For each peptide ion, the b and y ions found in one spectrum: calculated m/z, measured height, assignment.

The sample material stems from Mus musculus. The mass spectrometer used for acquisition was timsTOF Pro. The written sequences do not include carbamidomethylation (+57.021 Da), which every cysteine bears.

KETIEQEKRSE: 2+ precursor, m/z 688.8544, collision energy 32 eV
359.193;28 = b3
391.194;68 = y3
472.277;60 = b4
519.289;27 = y4
601.319;95 = b5
648.331;64 = y5
729.378;100 = b6
776.390;92 = y6
858.420;13 = b7
905.432;79 = y7
986.515;76 = b8
1018.516;13 = y8

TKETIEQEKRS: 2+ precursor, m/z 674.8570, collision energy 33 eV
359.193;42 = b3
390.246;79 = y3
460.240;100 = b4
519.289;83 = y4
573.324;81 = b5
647.347;48 = y5
702.367;52 = b6
776.390;70 = y6
830.425;58 = b7
889.474;53 = y7
959.468;58 = b8
990.521;60 = y8
1087.563;41 = b9

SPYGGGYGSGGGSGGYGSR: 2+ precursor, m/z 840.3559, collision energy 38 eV
348.155;8 = b3
462.198;50 = b5
519.220;42 = b6
539.257;28 = y5
596.279;58 = y6
682.283;30 = b7
683.311;21 = y7
739.305;79 = b8
740.332;100 = y8
826.337;8 = b9
854.375;8 = y10
883.358;59 = b10
941.407;20 = y11
998.429;32 = y12

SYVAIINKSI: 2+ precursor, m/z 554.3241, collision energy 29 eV
347.229;46 = y3
350.171;38 = b3
421.208;45 = b4
461.272;17 = y4
534.292;61 = b5
574.356;100 = y5
647.376;55 = b6
687.440;64 = y6
758.477;71 = y7
761.419;54 = b7
857.545;47 = y8
889.514;39 = b8
976.546;50 = b9

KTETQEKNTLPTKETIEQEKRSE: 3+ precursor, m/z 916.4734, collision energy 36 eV
359.193;35 = b3
519.289;56 = y4
750.407;73 = b13(2+)
776.390;24 = y6
787.905;50 = y13(2+)
844.447;55 = y14(2+)
845.436;24 = b7
894.971;100 = y15(2+)
905.432;59 = y7
921.994;79 = b16(2+)
951.992;40 = y16(2+)

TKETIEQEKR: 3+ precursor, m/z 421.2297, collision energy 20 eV
303.214;45 = y2
401.725;61 = y6(2+)
432.257;27 = y3
452.248;38 = y7(2+)
516.770;100 = y8(2+)
560.315;11 = y4
580.817;40 = y9(2+)
689.358;48 = y5
802.442;34 = y6
830.425;8 = b7
1032.532;33 = y8

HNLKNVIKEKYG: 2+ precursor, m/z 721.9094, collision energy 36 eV
365.193;55 = b3
367.198;100 = y3
493.288;23 = b4
496.240;57 = y4
607.331;44 = b5
624.335;43 = y5
706.399;67 = b6
737.419;77 = y6
819.484;77 = b7
947.578;28 = b8
950.531;51 = y8
1076.621;61 = b9
1078.625;26 = y9

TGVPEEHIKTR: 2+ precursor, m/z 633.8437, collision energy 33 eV
404.262;86 = y3
517.346;100 = y4
654.405;61 = y5
783.447;14 = y6
1009.543;30 = y8

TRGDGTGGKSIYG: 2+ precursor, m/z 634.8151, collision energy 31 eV
352.187;32 = y3
430.204;32 = b4
439.219;55 = y4
567.314;27 = y5
645.295;36 = b7
681.357;35 = y7
702.317;57 = b8
830.411;100 = b9
839.426;18 = y9
917.444;31 = b10
1030.528;17 = b11

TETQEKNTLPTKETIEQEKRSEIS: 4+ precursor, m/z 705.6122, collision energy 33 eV
332.145;5 = b3
416.196;22 = b7(2+)
460.204;17 = b4
466.720;54 = b8(2+)
488.757;17 = y8(2+)
523.262;30 = b9(2+)
553.278;16 = y9(2+)
571.788;16 = b10(2+)
589.246;23 = b5
591.310;15 = y5
609.820;19 = y10(2+)
660.344;19 = y11(2+)
686.359;13 = b12(2+)
717.341;10 = b6
719.405;16 = y6
724.865;21 = y12(2+)
750.881;16 = b13(2+)
788.912;17 = y13(2+)
801.404;18 = b14(2+)
831.384;11 = b7
839.436;23 = y14(2+)
848.447;19 = y7
857.947;15 = b15(2+)
887.963;100 = y15(2+)
922.468;12 = b16(2+)
932.432;23 = b8
944.505;12 = y16(2+)
976.506;5 = y8
986.497;32 = b17(2+)
995.029;15 = y17(2+)
1045.516;38 = b9
1051.018;11 = b18(2+)
1052.050;12 = y18(2+)

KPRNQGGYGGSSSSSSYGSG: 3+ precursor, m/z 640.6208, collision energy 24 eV
383.156;55 = y4
470.188;38 = y5
479.746;90 = b9(2+)
557.220;37 = y6
595.289;62 = b12(2+)
638.805;59 = b13(2+)
644.252;54 = y7
682.321;58 = b14(2+)
725.837;39 = b15(2+)
769.353;51 = b16(2+)
850.885;100 = b17(2+)
879.396;51 = b18(2+)

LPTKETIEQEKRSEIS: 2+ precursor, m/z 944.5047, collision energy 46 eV
440.287;82 = b4
569.329;45 = b5
591.310;100 = y5
719.405;30 = y6
783.461;53 = b7
848.447;73 = y7
912.504;62 = b8
976.506;85 = y8

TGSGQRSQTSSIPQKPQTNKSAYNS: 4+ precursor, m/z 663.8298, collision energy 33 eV
303.130;62 = b4
337.664;49 = b7(2+)
383.156;15 = y3
431.188;30 = b5
452.218;49 = b9(2+)
495.734;44 = b10(2+)
539.250;100 = b11(2+)
541.225;12 = y5
555.265;83 = y10(2+)
587.290;20 = b6
595.792;39 = b12(2+)
619.312;41 = y11(2+)
644.318;33 = b13(2+)
669.320;6 = y6
674.322;32 = b7
683.341;26 = y12(2+)
731.868;70 = y13(2+)
788.410;45 = y14(2+)
802.380;30 = b8
831.926;38 = y15(2+)
875.442;31 = y16(2+)
884.411;20 = y8
903.428;34 = b9
925.966;35 = y17(2+)
990.460;21 = b10
1012.469;30 = y9
1033.511;38 = y19(2+)
1056.543;20 = b20(2+)
1077.492;15 = b11

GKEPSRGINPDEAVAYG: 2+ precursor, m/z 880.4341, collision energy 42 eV
310.140;100 = y3
409.208;88 = y4
480.245;55 = y5
499.251;100 = b5
609.288;20 = y6
655.352;48 = b6
712.374;88 = b7
821.368;14 = y8
825.458;62 = b8
935.411;52 = y9
939.501;50 = b9